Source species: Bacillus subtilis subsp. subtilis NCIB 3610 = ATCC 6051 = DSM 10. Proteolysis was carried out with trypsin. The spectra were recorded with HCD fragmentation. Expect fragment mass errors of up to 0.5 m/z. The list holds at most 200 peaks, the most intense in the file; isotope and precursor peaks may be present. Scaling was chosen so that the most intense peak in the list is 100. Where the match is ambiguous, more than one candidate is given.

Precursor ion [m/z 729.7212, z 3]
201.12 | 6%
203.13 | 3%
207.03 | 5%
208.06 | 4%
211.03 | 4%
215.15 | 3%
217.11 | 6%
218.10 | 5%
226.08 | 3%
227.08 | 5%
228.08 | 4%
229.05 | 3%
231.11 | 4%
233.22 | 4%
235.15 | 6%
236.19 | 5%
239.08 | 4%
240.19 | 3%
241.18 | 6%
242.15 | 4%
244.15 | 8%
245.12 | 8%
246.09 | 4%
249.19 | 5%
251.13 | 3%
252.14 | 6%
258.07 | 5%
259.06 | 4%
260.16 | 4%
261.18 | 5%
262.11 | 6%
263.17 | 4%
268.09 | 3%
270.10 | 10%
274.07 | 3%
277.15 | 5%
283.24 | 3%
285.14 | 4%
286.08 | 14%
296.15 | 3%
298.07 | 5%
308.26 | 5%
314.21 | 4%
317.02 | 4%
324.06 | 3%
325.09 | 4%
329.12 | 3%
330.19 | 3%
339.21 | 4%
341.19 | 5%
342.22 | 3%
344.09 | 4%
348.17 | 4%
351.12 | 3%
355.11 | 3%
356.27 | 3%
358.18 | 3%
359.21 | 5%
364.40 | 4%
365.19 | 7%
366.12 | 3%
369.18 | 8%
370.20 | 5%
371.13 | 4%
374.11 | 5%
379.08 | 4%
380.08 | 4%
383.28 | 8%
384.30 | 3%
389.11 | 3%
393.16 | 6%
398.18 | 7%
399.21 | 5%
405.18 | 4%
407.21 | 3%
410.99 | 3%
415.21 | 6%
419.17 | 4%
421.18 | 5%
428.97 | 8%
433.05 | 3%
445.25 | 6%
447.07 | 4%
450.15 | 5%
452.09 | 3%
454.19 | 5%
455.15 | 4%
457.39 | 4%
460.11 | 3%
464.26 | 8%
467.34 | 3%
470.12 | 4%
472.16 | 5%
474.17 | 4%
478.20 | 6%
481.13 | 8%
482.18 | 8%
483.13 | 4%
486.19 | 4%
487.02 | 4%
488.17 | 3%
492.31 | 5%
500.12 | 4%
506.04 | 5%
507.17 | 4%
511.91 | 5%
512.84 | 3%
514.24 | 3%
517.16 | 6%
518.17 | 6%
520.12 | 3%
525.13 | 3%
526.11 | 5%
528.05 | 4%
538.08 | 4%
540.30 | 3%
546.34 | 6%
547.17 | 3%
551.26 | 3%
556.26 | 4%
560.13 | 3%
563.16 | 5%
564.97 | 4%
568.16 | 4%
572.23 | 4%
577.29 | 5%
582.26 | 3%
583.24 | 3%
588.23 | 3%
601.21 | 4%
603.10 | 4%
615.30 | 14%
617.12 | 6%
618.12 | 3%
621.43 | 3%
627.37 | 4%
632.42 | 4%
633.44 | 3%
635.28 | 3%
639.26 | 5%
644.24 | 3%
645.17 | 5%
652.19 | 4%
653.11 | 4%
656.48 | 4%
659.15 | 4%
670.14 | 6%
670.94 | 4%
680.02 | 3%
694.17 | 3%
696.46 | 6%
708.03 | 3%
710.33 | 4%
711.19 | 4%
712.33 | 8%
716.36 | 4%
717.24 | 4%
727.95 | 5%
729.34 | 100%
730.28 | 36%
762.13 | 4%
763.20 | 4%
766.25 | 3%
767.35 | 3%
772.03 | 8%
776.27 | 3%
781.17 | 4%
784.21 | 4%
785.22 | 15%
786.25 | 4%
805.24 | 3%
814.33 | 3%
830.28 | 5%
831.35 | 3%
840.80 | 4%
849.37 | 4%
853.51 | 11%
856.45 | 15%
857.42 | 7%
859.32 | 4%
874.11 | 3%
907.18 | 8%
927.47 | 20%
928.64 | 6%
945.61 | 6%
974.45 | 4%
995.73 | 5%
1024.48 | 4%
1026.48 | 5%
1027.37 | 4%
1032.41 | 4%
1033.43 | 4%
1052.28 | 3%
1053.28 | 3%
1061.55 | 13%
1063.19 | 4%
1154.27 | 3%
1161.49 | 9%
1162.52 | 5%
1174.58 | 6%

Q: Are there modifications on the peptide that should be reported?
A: No modifications to list.

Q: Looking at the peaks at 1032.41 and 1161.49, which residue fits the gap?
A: It works out to 129.08, which fits glutamate (E) (residue mass 129.04).

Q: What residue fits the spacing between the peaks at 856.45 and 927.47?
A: The gap comes to 71.02. The residue that fits is alanine (A), residue mass 71.04.

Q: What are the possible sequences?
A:
1. VPTAIYANSDEVAAGIHLFAK, 99%

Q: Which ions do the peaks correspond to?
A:
y(9)	927.47
y(8)	856.45
y(5)	615.30
y(16)++	853.51
a(3)	270.10
b(11)	1161.49
b(5)-H2O or y(9)++	464.26
y(15)++	772.03
b(4)	369.18
y(3)	365.19
y(8) isotope	857.42
y(9) isotope	928.64
y(4)	478.20
y(18)++	945.61
y(10)	1026.48
b(11) isotope	1162.52
b(3)	298.07
y(2)	218.10
b(10)	1032.41
y(10) isotope	1027.37
b(7)	716.36

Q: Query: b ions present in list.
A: b3, b4, b7, b10 and b11.

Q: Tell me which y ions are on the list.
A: y2, y3, y4, y5, y8, y9, y10, y15, y16 and y18.

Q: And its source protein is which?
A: Catabolite control protein B (ccpB, P37517), residues 233 to 253.